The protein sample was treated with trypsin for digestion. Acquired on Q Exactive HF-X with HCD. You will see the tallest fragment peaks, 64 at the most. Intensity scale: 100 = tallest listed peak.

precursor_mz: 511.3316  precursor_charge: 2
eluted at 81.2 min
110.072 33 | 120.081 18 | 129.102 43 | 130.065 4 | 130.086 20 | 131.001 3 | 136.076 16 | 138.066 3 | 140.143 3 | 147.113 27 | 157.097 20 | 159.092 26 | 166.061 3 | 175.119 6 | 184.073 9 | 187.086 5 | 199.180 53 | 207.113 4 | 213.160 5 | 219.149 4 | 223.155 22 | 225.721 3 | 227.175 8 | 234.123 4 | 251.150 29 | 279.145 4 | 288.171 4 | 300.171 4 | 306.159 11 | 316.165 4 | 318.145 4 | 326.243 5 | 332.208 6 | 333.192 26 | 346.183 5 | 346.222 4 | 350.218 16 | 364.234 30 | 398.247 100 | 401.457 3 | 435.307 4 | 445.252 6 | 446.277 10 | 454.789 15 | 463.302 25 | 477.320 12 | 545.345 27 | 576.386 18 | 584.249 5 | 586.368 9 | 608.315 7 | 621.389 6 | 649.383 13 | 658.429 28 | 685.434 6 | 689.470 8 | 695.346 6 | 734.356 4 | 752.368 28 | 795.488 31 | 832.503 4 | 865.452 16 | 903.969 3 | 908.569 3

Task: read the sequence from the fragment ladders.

The precursor at m/z 511.3316 with charge 2+ has a neutral mass of 1020.649 Da.

y series, read from the C-terminus, beginning at water plus a proton (19.018):
y1 147.113: +128.095 = K
y2 333.192: +186.079 = W
y3 446.277: +113.085 = L/I
y4 545.345: +99.068 = V
y5 658.429: +113.084 = L/I
y6 795.488: +137.059 = H
y7 908.569: +113.081 = L/I
Spacing between the final y ion and MH+: 113.09 = L/I

We read the b series from the N-terminus, starting from a proton (1.007):
b2 227.175: +226.168 = possibly L/I + L/I
b3 364.234: +137.059 = H
b4 477.320: +113.086 = L/I
b5 576.386: +99.066 = V
b6 689.470: +113.084 = L/I
Remaining mass between the last b ion and MH+ - H2O: 314.18 = possibly K + W

The spectrum matches IIHIVLWK, whose calculated mass is 1020.648 Da. The masses do not tell L from I, so that choice is not read from the ladders.

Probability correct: 99%
Peak annotations: 398.247 y6++ | 199.180 a2 | 129.102 y1-H2O | 110.072 Imm-H | 795.488 y6 | 364.234 b3 | 251.150 internal IH | 658.429 y5 | 545.345 y4 | 147.113 y1 | 159.092 Imm-W | 333.192 y2 | 463.302 internal IHIV | 223.155 internal IH-CO | 130.086 y1-NH3 | 576.386 b5 | 350.218 internal HIV | 454.789 y7++ | 477.320 b4 | 446.277 y3 | 227.175 b2 | 689.470 b6 | 326.243 internal IVL | 213.160 internal IV | 300.171 internal LW | 316.165 y2-NH3 | 346.222 b3-H2O | 908.569 y7